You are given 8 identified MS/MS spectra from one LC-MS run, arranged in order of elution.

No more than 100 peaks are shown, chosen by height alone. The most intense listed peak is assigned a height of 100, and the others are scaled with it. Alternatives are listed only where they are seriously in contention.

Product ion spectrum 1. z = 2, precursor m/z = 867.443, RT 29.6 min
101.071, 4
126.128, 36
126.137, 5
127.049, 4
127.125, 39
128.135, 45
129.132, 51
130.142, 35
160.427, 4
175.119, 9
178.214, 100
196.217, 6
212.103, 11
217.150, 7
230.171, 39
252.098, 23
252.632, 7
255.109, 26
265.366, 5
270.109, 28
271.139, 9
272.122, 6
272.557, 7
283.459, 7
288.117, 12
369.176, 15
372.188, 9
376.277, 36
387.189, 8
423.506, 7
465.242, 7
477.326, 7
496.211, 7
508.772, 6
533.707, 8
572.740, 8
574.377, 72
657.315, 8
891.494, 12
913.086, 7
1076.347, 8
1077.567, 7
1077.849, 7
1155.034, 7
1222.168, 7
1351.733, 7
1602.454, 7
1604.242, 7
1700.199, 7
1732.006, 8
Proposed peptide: [+42.0106]-ASSVGNVADSTEPTK[+229.1629] (prob. 0.99)
PTMs: acetylation on the N-terminus and a TMT 6/10/11-plex tag on K15; Share of listed intensity explained: 56%; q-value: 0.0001; From protein: UDP-N-acetylglucosamine--peptide N-acetylglucosaminyltransferase 110 kDa subunit (Ogt, Q8CGY8); Residues: 2-16; Measured neutral mass: 1732.871 Da; Order not fixed by the main ion series: A1-S3, G5-V7, A8-D9, S10-E12
Interpreted peaks: 126.128 (reporter) | 127.125 (reporter) | 128.135 (reporter) | 129.132 (reporter) | 130.142 (reporter) | 230.171 (whole tag) | 270.109 (b3-H2O) | 271.139 (int VGN) | 288.117 (b3) | 369.176 (b4-H2O) | 376.277 (y1) | 387.189 (b4) | 477.326 (y2) | 574.377 (y3) | 657.315 (b7) | 891.494 (y6) | 1077.567 (y8)

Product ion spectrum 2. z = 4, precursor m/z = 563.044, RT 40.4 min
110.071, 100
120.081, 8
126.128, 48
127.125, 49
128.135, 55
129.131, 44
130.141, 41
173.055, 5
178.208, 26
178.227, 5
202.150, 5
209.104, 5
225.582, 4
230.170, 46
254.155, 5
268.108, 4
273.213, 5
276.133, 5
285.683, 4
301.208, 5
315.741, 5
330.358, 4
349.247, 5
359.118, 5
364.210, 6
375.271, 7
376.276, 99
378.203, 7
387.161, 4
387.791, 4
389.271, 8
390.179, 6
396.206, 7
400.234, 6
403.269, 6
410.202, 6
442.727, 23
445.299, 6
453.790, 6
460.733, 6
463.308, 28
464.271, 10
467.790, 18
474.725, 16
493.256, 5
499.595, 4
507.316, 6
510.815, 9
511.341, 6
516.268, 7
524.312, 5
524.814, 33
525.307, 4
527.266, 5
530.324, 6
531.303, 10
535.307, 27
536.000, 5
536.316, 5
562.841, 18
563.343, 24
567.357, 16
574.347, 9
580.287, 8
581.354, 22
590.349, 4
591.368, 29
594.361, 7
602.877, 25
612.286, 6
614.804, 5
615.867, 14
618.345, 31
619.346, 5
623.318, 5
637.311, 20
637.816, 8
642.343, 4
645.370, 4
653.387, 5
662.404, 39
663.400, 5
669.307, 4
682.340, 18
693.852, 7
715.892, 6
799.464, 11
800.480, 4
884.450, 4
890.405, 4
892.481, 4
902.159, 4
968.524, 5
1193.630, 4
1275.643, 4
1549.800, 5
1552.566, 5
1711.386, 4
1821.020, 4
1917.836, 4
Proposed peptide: [+229.1629]-FSAM[+15.9949]HEFQNLHAQSK[+229.1629] (prob. 0.99)
PTMs: a TMT 6/10/11-plex tag on the N-terminus, oxidation on M4 and a TMT 6/10/11-plex tag on K15; Share of listed intensity explained: 60%; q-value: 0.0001; From protein: Glycogen [starch] synthase, muscle (Gys1, Q9Z1E4); Residues: 287-301; Measured neutral mass: 2248.147 Da; Order not fixed by the main ion series: F1-S2, F7-Q8
Interpreted peaks: 110.071 (imm. H) | 120.081 (imm. F) | 126.128 (reporter) | 127.125 (reporter) | 128.135 (reporter) | 129.131 (reporter) | 130.141 (reporter) | 209.104 (int HA) | 230.170 (whole tag) | 276.133 (int FQ) | 349.247 (a1) | 376.276 (y1) | 390.179 (int FQN) | 400.234 (y5++) | 410.202 (b5++) | 445.299 (y2-H2O) | 463.308 (y2) | 464.271 (b2) | 474.725 (b6++) | 507.316 (a3) | 535.307 (b3) | 574.347 (y3-NH3) | 591.368 (y3) | 612.286 (b8++) | 618.345 (b4-CH4SO) | 619.346 (b4-CH4SO isotope) | 645.370 (y4-NH3) | 662.404 (y4) | 669.307 (b9++) | 682.340 (b4) | 715.892 (y10++) | 799.464 (y5) | 884.450 (y13-H2O++) | 1549.800 (y11-H2O)

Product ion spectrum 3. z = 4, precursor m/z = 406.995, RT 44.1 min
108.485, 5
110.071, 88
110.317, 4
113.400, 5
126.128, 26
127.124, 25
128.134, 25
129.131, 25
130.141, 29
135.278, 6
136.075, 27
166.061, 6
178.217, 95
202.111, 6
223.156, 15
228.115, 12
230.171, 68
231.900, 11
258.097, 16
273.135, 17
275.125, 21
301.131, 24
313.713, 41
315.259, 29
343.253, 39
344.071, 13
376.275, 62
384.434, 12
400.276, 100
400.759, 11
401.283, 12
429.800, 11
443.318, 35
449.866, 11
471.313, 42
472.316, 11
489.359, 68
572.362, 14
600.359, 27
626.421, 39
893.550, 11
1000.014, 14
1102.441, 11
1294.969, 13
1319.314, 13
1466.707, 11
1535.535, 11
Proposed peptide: [+229.1629]-IGAEVYHHLK[+229.1629] (prob. 0.99)
PTMs: a TMT 6/10/11-plex tag on the N-terminus and a TMT 6/10/11-plex tag on K10; Share of listed intensity explained: 73%; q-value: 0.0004; From protein: Beta-enolase (Eno3, P21550); Residues: 184-193; Measured neutral mass: 1623.951 Da; Order not fixed by the main ion series: V5-H7
Interpreted peaks: 110.071 (imm. H) | 126.128 (reporter) | 127.124 (reporter) | 128.134 (reporter) | 129.131 (reporter) | 130.141 (reporter) | 136.075 (imm. Y) | 230.171 (whole tag) | 273.135 (int YH-CO) | 275.125 (int HH) | 301.131 (int YH) | 313.713 (y3++) | 315.259 (a1) | 343.253 (b1) | 376.275 (y1) | 400.276 (b2) | 401.283 (b2 isotope) | 443.318 (a3) | 471.313 (b3) | 472.316 (b3 isotope) | 489.359 (y2) | 572.362 (a4) | 600.359 (b4) | 626.421 (y3)

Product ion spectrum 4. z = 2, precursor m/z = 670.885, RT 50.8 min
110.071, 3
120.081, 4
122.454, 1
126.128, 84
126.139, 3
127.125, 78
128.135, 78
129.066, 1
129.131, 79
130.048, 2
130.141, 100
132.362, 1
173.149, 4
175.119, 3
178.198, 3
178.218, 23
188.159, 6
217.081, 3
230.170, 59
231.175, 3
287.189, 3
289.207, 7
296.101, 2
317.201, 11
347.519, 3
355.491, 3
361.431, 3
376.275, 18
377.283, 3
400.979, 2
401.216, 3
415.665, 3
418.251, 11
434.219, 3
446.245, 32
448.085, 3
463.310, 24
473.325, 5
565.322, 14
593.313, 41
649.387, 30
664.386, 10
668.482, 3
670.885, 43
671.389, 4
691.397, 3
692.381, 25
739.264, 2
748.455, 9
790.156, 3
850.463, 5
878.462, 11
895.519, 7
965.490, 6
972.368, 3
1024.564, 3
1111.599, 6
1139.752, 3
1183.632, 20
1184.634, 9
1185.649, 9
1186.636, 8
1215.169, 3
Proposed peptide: [+229.1629]-SEFVWSK[+229.1629] (prob. 0.99)
PTMs: a TMT 6/10/11-plex tag on the N-terminus and a TMT 6/10/11-plex tag on K7; Share of listed intensity explained: 83%; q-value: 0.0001; From protein: Myomesin-1 (Myom1, Q62234); Residues: 1149-1155; Measured neutral mass: 1339.755 Da; Order not fixed by the main ion series: none
Interpreted peaks: 120.081 (imm. F) | 126.128 (reporter) | 127.125 (reporter) | 128.135 (reporter) | 129.131 (reporter) | 130.141 (reporter) | 230.170 (whole tag) | 231.175 (whole tag isotope) | 289.207 (a1) | 317.201 (b1) | 376.275 (y1) | 418.251 (a2) | 446.245 (b2) | 463.310 (y2) | 565.322 (a3) | 593.313 (b3) | 649.387 (y3) | 664.386 (a4) | 670.885 (precursor++) | 671.389 (precursor++ isotope) | 692.381 (b4) | 748.455 (y4) | 850.463 (a5) | 878.462 (b5) | 895.519 (y5) | 965.490 (b6) | 1024.564 (y6)

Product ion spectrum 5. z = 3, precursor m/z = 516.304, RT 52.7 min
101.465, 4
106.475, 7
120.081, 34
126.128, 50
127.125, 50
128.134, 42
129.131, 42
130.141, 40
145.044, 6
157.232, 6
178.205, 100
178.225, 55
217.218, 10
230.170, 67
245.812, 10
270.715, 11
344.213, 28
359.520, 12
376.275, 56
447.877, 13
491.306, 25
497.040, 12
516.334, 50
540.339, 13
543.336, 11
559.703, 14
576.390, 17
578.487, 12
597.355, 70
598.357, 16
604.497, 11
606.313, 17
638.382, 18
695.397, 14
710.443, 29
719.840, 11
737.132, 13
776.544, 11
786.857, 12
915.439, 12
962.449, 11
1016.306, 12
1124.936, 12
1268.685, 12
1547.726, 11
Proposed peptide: [+229.1629]-NPVGIAAGFDK[+229.1629] (prob. 0.99)
PTMs: a TMT 6/10/11-plex tag on the N-terminus and a TMT 6/10/11-plex tag on K11; Share of listed intensity explained: 55%; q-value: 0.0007; From protein: Dihydroorotate dehydrogenase (quinone), mitochondrial (Dhodh, O35435); Residues: 89-99; Measured neutral mass: 1545.890 Da; Order not fixed by the main ion series: P2-V3
Interpreted peaks: 120.081 (imm. F) | 126.128 (reporter) | 127.125 (reporter) | 128.134 (reporter) | 129.131 (reporter) | 130.141 (reporter) | 230.170 (whole tag) | 344.213 (b1) | 376.275 (y1) | 491.306 (y2) | 540.339 (b3) | 597.355 (b4) | 598.357 (b4 isotope) | 638.382 (y3) | 695.397 (y4) | 710.443 (b5)

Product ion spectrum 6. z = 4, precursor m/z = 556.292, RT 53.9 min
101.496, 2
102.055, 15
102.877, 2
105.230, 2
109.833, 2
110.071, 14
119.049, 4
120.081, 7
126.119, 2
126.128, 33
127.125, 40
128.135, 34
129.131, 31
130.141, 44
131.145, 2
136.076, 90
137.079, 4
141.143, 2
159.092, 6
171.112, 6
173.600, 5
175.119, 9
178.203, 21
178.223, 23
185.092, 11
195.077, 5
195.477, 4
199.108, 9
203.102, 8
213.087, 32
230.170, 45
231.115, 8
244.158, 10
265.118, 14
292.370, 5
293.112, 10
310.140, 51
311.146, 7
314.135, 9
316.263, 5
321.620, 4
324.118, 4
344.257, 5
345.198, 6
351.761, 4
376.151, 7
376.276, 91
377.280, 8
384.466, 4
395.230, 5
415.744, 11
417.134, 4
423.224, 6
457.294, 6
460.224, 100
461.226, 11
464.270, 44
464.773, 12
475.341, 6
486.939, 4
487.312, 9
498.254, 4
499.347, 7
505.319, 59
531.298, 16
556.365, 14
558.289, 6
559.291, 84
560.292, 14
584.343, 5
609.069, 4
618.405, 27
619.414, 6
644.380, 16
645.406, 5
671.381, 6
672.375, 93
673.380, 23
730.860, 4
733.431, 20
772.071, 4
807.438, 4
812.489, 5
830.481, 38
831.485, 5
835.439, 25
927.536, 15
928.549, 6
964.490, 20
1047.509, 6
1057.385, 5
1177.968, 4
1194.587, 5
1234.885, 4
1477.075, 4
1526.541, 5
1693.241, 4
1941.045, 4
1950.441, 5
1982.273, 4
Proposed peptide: [+229.1629]-DDVLYETETPPDLEK[+229.1629] (prob. 0.99)
PTMs: a TMT 6/10/11-plex tag on the N-terminus and a TMT 6/10/11-plex tag on K15; Share of listed intensity explained: 80%; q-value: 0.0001; From protein: Myomesin 2 (Myom2, Q14BI5); Residues: 1166-1180; Measured neutral mass: 2221.139 Da; Order not fixed by the main ion series: T7-E8
Interpreted peaks: 102.055 (imm. E) | 126.119 (reporter) | 126.128 (reporter) | 127.125 (reporter) | 128.135 (reporter) | 129.131 (reporter) | 130.141 (reporter) | 131.145 (reporter) | 136.076 (imm. Y) | 137.079 (imm. Y isotope) | 171.112 (int TP-CO) | 185.092 (int PD-CO) | 199.108 (int TP) | 213.087 (int PD) | 230.170 (whole tag) | 244.158 (y2-H2O++) | 265.118 (int YE-CO) | 293.112 (int YE) | 310.140 (int PPD) | 311.146 (int PPD isotope) | 345.198 (b1) | 376.276 (y1) | 377.280 (y1 isotope) | 415.744 (y5++) | 423.224 (int PPDL) | 460.224 (b2) | 461.226 (b2 isotope) | 464.270 (y6++) | 464.773 (y6++ isotope) | 487.312 (y2-H2O) | 505.319 (y2) | 531.298 (a3) | 559.291 (b3) | 560.292 (b3 isotope) | 618.405 (y3) | 619.414 (y3 isotope) | 644.380 (a4) | 672.375 (b4) | 673.380 (b4 isotope) | 733.431 (y4) | 830.481 (y5) | 831.485 (y5 isotope) | 835.439 (b5) | 927.536 (y6) | 964.490 (b6) | 1047.509 (b7-H2O) | 1194.587 (b8)

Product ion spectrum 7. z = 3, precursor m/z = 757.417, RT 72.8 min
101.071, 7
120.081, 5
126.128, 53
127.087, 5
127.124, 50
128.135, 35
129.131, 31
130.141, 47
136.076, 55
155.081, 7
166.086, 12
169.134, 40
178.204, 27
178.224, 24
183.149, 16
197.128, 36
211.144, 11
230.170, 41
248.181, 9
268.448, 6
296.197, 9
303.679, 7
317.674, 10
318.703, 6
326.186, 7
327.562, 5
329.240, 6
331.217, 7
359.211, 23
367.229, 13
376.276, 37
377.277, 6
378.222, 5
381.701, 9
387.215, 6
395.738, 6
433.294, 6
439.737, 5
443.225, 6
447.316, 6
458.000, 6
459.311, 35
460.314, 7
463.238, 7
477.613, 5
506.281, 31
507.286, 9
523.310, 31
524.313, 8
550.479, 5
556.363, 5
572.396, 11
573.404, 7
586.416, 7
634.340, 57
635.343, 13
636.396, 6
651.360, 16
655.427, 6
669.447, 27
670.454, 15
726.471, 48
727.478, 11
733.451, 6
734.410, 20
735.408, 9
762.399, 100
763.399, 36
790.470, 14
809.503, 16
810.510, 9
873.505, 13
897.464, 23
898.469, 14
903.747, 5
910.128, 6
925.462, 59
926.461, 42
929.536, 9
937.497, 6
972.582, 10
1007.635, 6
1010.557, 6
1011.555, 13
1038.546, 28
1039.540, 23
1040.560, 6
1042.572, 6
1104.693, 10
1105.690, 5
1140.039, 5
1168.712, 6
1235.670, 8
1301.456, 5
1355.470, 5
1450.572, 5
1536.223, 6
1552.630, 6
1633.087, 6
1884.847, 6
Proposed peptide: [+229.1629]-EFQQYLPVVM[+15.9949]GPLM[+15.9949]K[+229.1629] (prob. 0.99)
PTMs: a TMT 6/10/11-plex tag on the N-terminus, oxidation on M10, oxidation on M14 and a TMT 6/10/11-plex tag on K15; Share of listed intensity explained: 69%; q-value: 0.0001; From protein: Importin-5 (Ipo5, Q8BKC5); Residues: 618-632; Measured neutral mass: 2269.229 Da; Order not fixed by the main ion series: P7-V9
Interpreted peaks: 101.071 (imm. Q) | 120.081 (imm. F) | 126.128 (reporter) | 127.124 (reporter) | 128.135 (reporter) | 129.131 (reporter) | 130.141 (reporter) | 136.076 (imm. Y) | 230.170 (whole tag) | 296.197 (int PVV) | 318.703 (y3++) | 331.217 (a1) | 359.211 (b1) | 367.229 (y4++) | 376.276 (y1) | 377.277 (y1 isotope) | 395.738 (y5++) | 459.311 (y2-CH4SO) | 460.314 (y2-CH4SO isotope) | 506.281 (b2) | 507.286 (b2 isotope) | 523.310 (y2) | 524.313 (y2 isotope) | 572.396 (y3-CH4SO) | 573.404 (y3-CH4SO isotope) | 634.340 (b3) | 635.343 (b3 isotope) | 636.396 (y3) | 669.447 (y4-CH4SO) | 670.454 (y4-CH4SO isotope) | 726.471 (y5-CH4SO) | 727.478 (y5-CH4SO isotope) | 733.451 (y4) | 762.399 (b4) | 763.399 (b4 isotope) | 790.470 (y5) | 873.505 (y6-CH4SO) | 897.464 (a5) | 898.469 (a5 isotope) | 925.462 (b5) | 926.461 (b5 isotope) | 937.497 (y6) | 972.582 (y7-CH4SO) | 1010.557 (a6) | 1038.546 (b6) | 1039.540 (b6 isotope)

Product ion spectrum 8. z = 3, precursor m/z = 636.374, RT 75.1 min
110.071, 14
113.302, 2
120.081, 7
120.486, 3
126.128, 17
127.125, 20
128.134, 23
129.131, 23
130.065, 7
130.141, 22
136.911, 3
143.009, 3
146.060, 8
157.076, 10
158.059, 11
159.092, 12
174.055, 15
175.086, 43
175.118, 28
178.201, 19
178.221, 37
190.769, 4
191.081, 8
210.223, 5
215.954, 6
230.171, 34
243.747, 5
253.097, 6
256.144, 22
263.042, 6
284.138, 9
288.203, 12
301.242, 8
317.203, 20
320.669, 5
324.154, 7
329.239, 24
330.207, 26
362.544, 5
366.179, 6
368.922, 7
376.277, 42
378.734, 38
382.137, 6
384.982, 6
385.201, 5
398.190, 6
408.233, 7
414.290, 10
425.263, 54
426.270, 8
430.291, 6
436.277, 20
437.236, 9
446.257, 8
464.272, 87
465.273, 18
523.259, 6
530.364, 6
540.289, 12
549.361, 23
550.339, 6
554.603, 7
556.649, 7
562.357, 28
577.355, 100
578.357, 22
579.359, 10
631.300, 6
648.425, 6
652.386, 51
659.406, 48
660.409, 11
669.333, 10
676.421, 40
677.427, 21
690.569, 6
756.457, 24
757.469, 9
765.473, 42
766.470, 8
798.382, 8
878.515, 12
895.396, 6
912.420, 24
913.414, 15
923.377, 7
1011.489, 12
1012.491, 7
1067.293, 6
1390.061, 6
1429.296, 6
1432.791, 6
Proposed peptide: [+229.1629]-VPPELLEGSPPWK[+229.1629] (prob. 0.99)
PTMs: a TMT 6/10/11-plex tag on the N-terminus and a TMT 6/10/11-plex tag on K13; Share of listed intensity explained: 34%; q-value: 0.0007; From protein: Microtubule-associated protein (Map4, A0A0G2JFH2); Residues: 64-76; Measured neutral mass: 1906.100 Da; Order not fixed by the main ion series: P2-E4, L6-S9
Interpreted peaks: 126.128 (reporter) | 127.125 (reporter) | 128.134 (reporter) | 129.131 (reporter) | 130.141 (reporter) | 159.092 (imm. W) | 230.171 (whole tag) | 301.242 (a1) | 324.154 (int PPE) | 329.239 (b1) | 330.207 (y3++) | 376.277 (y1) | 378.734 (y4++) | 437.236 (int PPEL) | 562.357 (y2) | 652.386 (b4) | 659.406 (y3) | 660.409 (y3 isotope) | 756.457 (y4) | 765.473 (b5) | 766.470 (b5 isotope)

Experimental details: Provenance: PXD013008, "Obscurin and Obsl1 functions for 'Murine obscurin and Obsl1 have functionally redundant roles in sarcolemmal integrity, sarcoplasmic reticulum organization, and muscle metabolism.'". Organism: Mus musculus. The sample: run type: fraction series; material: tibialis anterior muscle. Digestion enzyme: trypsin. These are HCD spectra acquired on LTQ Orbitrap Elite.